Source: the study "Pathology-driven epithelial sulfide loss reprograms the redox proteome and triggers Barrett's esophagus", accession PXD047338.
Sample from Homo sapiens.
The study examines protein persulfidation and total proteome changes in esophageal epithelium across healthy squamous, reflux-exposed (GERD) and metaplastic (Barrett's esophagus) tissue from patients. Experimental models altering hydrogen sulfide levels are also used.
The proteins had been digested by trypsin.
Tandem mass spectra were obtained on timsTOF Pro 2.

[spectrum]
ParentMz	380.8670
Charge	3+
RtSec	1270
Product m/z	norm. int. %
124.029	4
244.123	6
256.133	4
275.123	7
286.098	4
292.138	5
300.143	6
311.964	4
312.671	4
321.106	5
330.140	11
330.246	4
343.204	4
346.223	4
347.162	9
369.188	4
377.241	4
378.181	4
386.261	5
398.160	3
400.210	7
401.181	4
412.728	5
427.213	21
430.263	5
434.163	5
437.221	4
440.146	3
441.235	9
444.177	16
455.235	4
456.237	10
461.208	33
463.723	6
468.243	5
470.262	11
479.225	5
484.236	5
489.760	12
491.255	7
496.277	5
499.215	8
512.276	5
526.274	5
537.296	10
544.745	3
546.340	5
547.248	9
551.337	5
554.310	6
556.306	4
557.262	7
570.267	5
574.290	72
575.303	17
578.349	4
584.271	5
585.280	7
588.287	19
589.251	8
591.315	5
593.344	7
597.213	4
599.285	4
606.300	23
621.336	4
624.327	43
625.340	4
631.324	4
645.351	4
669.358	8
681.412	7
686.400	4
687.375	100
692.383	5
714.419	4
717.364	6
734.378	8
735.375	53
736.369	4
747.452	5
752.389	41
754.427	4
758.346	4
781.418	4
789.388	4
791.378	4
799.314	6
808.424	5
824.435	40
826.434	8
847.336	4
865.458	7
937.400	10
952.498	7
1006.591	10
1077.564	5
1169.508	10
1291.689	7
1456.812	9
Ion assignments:
* 437.221 = y8++
* 496.277 = internal-PVEGI
* 526.274 = y10-H2O++
* 557.262 = y5-NH3
* 574.290 = y5
* 624.327 = b7
* 669.358 = y6-H2O
* 687.375 = y6
* 734.378 = b8-H2O
* 735.375 = b8-NH3
* 752.389 = b8
* 865.458 = b9
Leading candidate: APVEGIGQP[+15.9949]EK, 20%; else STSIQSFKDK, 15%
The evidence is split between these peptides.